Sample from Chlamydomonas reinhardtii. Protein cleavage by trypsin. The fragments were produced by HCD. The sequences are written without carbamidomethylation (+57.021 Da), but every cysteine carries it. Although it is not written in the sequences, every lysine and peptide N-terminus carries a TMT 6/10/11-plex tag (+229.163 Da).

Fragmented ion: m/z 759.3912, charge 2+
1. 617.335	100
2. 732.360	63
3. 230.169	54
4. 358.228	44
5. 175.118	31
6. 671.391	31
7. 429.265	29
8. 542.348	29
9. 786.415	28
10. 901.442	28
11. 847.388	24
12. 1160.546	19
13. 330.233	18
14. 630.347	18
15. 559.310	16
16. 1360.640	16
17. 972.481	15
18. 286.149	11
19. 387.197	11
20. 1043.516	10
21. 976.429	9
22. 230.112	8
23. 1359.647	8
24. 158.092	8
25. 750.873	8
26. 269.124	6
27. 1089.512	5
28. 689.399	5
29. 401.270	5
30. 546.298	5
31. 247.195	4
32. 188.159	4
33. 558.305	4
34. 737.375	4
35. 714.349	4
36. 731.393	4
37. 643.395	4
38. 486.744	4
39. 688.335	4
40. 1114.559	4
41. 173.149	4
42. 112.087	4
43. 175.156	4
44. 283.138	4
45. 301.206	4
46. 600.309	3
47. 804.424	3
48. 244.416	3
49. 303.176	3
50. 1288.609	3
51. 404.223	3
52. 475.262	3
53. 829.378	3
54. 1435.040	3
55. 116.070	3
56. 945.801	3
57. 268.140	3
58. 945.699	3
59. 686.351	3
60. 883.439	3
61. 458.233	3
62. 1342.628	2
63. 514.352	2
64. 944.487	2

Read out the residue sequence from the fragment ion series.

The precursor has m/z 759.3912 and charge 2+, which gives a neutral mass of 1516.768 Da.

The y ladder begins at 19.018 (water plus a proton) and is read from the C-terminus:
y1 175.118: +156.100 = R
y2 303.176: +128.058 = Q
y3 404.223: +101.047 = T
y4 475.262: +71.039 = A
y5 546.298: +71.036 = A
y6 617.335: +71.037 = A
y7 732.360: +115.025 = D
y8 847.388: +115.028 = D
y9 976.429: +129.041 = E
y10 1089.512: +113.083 = L/I
y11 1160.546: +71.034 = A
MH+ - last y ion: 357.23 = Q with the terminal +229.16

b-ion ladder, read starting at the N-terminus, from a single proton (1.007):
b1 358.228: +357.221 = Q with the terminal +229.16
b2 429.265: +71.037 = A
b3 542.348: +113.083 = L/I
b4 671.391: +129.043 = E
b5 786.415: +115.024 = D
b6 901.442: +115.027 = D
b7 972.481: +71.039 = A
b8 1043.516: +71.035 = A
b9 1114.559: +71.043 = A
Last b -> MH+ - H2O (whole peptide): 385.21 = an unresolved gap

Matched peptide: QALEDDAAATQR. Calculated mass: 1516.768 Da. Caveat: nothing in these steps tells L from I.

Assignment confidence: 0.99
Peak assignments: imm(R-NH3) = 112.087; y1-NH3 = 158.092; y1 = 175.118; int TQ = 230.112; intact tag = 230.169; y2-NH3 = 286.149; y2 = 303.176; a1 = 330.233; b1 = 358.228; y3-NH3 = 387.197; a2 = 401.270; y3 = 404.223; b2 = 429.265; y4-NH3 = 458.233; y4 = 475.262; a3 = 514.352; b3 = 542.348; y5 = 546.298; y6-NH3 = 600.309; y6 = 617.335; a4 = 643.395; b4 = 671.391; y7-H2O = 714.349; y7 = 732.360; parent-NH3(2+) = 750.873; b5 = 786.415; y8-H2O = 829.378; y8 = 847.388; b6-H2O = 883.439; b6 = 901.442; a7 = 944.487; b7 = 972.481; y9 = 976.429; b8 = 1043.516; y10 = 1089.512; b9 = 1114.559; y11 = 1160.546